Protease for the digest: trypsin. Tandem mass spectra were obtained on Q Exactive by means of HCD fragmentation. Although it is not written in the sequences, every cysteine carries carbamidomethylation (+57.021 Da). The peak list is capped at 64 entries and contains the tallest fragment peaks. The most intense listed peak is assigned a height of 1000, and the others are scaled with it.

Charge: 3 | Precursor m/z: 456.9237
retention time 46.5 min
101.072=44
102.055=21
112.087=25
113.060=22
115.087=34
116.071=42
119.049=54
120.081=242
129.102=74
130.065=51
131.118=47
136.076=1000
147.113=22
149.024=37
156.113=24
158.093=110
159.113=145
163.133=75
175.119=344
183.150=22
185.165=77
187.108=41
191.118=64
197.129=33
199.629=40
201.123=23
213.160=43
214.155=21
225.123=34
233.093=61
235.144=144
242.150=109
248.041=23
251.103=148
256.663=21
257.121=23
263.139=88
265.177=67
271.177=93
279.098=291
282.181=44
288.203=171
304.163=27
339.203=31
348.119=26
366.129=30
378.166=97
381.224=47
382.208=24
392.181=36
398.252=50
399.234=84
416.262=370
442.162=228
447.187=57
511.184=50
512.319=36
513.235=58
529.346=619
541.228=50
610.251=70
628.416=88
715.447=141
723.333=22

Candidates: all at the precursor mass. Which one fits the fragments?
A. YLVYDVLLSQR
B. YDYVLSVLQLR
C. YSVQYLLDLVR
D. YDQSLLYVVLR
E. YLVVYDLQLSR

Choice B, YDYVLSVLQLR.

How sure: high
Peak labels: 101.072 = immonium Q; 112.087 = immonium R-17; 136.076 = immonium Y; 158.093 = y1-17; 159.113 = internal SV-28; 175.119 = y1; 185.165 = internal VL-28; 187.108 = internal SV; 201.123 = internal LS; 213.160 = internal VL; 214.155 = internal LQ-28; 235.144 = internal YV-28; 242.150 = internal LQ; 251.103 = a2; 256.663 = y4-17^2; 263.139 = internal YV; 265.177 = y4^2; 271.177 = y2-17; 279.098 = b2; 288.203 = y2; 378.166 = internal DYV; 398.252 = y3-18; 399.234 = y3-17; 416.262 = y3; 442.162 = b3; 512.319 = y4-17; 513.235 = a4; 529.346 = y4; 541.228 = b4; 628.416 = y5; 715.447 = y6; 723.333 = b6-18